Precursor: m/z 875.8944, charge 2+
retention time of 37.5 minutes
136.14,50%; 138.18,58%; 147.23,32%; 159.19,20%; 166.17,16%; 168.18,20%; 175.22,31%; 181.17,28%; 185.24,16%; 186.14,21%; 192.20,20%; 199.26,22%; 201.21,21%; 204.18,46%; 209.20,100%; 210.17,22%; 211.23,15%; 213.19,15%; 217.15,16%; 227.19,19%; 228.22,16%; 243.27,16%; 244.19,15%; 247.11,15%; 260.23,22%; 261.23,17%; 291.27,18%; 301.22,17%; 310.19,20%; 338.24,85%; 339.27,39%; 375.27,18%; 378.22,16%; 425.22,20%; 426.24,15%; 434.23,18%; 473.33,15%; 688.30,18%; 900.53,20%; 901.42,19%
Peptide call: AHTDIQWPDFSDYR [65%]
Neutral mass: 1749.774 Da
Peaks accounted for:
136.14,50% = immonium Y; 138.18,58% = ?; 147.23,32% = ?; 159.19,20% = immonium W; 166.17,16% = ?; 168.18,20% = ?; 175.22,31% = y1; 181.17,28% = a2; 185.24,16% = ?; 186.14,21% = ?; 192.20,20% = ?; 199.26,22% = ?; 201.21,21% = ?; 204.18,46% = ?; 209.20,100% = b2; 210.17,22% = ?; 211.23,15% = ?; 213.19,15% = ?; 217.15,16% = ?; 227.19,19% = ?; 228.22,16% = ?; 243.27,16% = ?; 244.19,15% = ?; 247.11,15% = ?; 260.23,22% = ?; 261.23,17% = ?; 291.27,18% = ?; 301.22,17% = ?; 310.19,20% = b3; 338.24,85% = y2; 339.27,39% = ?; 375.27,18% = ?; 378.22,16% = ?; 425.22,20% = b4; 426.24,15% = ?; 434.23,18% = ?; 473.33,15% = ?; 688.30,18% = ?; 900.53,20% = ?; 901.42,19% = ?

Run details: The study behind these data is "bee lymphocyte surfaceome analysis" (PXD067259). Taxon: Apis mellifera. Conditions of this sample: material: hemocytes; extract: cell-surface tryptic shaving peptides. The proteins had been digested by trypsin. The fragmentation method was HCD, and the measurements were made on Orbitrap Exploris 240. Fragment tolerance: 0.5 m/z.